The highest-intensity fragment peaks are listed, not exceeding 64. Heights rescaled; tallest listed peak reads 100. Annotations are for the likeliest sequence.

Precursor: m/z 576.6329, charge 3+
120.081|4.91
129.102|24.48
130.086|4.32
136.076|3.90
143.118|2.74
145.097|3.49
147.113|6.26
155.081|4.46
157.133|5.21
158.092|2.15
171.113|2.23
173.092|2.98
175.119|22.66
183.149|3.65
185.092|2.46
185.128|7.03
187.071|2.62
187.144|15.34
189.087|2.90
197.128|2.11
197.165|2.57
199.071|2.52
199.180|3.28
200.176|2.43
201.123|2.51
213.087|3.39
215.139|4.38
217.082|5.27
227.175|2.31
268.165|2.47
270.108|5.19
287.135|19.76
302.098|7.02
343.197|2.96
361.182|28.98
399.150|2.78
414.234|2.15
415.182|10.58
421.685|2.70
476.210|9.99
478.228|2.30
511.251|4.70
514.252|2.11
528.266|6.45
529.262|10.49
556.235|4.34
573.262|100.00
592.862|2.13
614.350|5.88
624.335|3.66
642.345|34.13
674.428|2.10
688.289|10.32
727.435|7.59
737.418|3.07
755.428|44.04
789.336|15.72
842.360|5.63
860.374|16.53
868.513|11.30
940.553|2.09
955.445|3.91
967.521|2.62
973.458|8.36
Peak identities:
175.119,y1 +R
361.182,y3 +AD
476.210,y4 +D
573.262,y5 +P
287.135,y5^2
688.289,y6 +D
789.336,y7 +T
860.374,y8 +A
973.458,y9 +L
343.197,b3 +KVD
414.234,b4 +A
529.262,b5 +D
642.345,b6 +L
755.428,b7 +I
868.513,b8 +L
158.092,y1-NH3
556.235,y5-NH3
842.360,y8-H2O
421.685,y8-H2O^2
955.445,y9-H2O
478.228,y9-H2O^2
511.251,b5-H2O
624.335,b6-H2O
737.418,b7-H2O
200.176,a2
614.350,a6
727.435,a7
145.097,int AT-CO
155.081,int AT-H2O
157.133,int LA-CO
173.092,int AT
185.092,int DP-CO
185.128,int LA
187.071,int DA
189.087,int TD-CO
199.071,int TD-H2O
199.180,int LI-CO
213.087,int DP
217.082,int TD
227.175,int LI
302.098,int DAD
399.150,int DPDA
415.182,int DADL
Putative peptide: KVDADLILATDPDADR
Confidence in the match: very high
Alternatives: none in contention
Calculated monoisotopic mass: 1726.8737 Da
Share of listed intensity explained: 81%
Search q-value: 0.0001
Measured neutral mass: 1726.877 Da
Order taken from the database: K1-D3, A14-D15

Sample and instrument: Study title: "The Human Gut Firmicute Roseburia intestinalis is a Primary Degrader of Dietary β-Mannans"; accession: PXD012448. Material from Roseburia intestinalis L1-82 was analysed. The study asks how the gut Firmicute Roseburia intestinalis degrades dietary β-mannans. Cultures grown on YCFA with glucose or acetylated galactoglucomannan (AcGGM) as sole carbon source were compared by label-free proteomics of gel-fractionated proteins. Conditions of this sample: strain: L1-82; genome: PRJNA30005; medium: YCFA with 0.5% glucose; time: mid-exponential phase. The peptides result from digestion with trypsin. Setup: Q Exactive, HCD.